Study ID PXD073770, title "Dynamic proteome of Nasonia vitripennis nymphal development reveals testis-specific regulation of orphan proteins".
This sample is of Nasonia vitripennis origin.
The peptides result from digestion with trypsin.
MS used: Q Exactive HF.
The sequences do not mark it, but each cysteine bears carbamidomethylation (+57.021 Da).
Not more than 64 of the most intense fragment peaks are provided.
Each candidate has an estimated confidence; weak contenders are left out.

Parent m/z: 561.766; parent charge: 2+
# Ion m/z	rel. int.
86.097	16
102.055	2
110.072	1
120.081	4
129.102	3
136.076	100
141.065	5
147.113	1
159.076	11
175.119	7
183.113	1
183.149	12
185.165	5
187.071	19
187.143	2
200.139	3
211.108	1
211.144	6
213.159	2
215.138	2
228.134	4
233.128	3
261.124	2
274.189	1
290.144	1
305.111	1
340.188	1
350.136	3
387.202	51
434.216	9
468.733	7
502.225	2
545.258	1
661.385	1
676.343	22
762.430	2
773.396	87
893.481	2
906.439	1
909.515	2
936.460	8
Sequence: GEYPLECVR
Match confidence: secure
Modifications: only the fixed ones
Calculated monoisotopic mass: 1121.5175 Da
Residues the ladder does not order: G1-E2, L5-E6
Peak labels: L/I immonium (86.097) | E immonium (102.055) | Y immonium (136.076) | a2 (159.076) | y1 (175.119) | internal PL-CO (183.149) | b2 (187.071) | internal PL (211.144) | internal YP-CO (233.128) | internal YP (261.124) | y2 (274.189) | internal PLE (340.188) | b3 (350.136) | y6++ (387.202) | y3 (434.216) | y7++ (468.733) | y5 (676.343) | y6 (773.396) | y7 (936.460)